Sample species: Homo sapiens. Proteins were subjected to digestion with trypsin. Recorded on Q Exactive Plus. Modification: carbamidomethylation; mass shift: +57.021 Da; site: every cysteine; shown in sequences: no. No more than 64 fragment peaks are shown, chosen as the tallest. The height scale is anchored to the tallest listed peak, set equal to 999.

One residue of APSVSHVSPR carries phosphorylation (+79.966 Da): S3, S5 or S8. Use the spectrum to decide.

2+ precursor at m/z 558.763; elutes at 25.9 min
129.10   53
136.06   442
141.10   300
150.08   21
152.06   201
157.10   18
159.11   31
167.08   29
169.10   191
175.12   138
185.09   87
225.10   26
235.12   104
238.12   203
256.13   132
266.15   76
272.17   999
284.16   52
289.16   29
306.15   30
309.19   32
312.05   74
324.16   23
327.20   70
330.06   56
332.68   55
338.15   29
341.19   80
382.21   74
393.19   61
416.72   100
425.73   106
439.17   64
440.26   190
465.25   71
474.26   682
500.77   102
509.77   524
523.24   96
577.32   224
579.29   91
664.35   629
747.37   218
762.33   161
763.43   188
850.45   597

site: S8 | peptide: APSVSHVS(ph)PR. The modification must be on S8, not on S5, to fit y5(2+) at 338.15, y3 at 439.17 and b6 at 579.29. Localization to S8 is in line with b3 at 256.13, b6 at 579.29 and y6 at 762.33; localization to S3 is not.

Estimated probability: 99%
Interpreted peaks: 141.10 (a2) | 157.10 (PS-28 internal) | 167.08 (PS-18 internal) | 169.10 (b2) | 175.12 (y1) | 185.09 (PS internal) | 225.10 (SH internal) | 238.12 (b3-18) | 256.13 (b3) | 266.15 (PSV-18 internal) | 272.17 (y2) | 284.16 (PSV internal) | 289.16 (y5-98(2+)) | 306.15 (VSH-18 internal) | 324.16 (VSH internal) | 332.68 (y6-98(2+)) | 338.15 (y5(2+)) | 341.19 (y3-98) | 382.21 (y7-98(2+)) | 425.73 (y8-98(2+)) | 439.17 (y3) | 440.26 (y4-98) | 474.26 (y9-98(2+)) | 509.77 (precursor-98(2+)) | 523.24 (y9(2+)) | 577.32 (y5-98) | 579.29 (b6) | 664.35 (y6-98) | 747.37 (b8-98) | 762.33 (y6) | 850.45 (y8-98)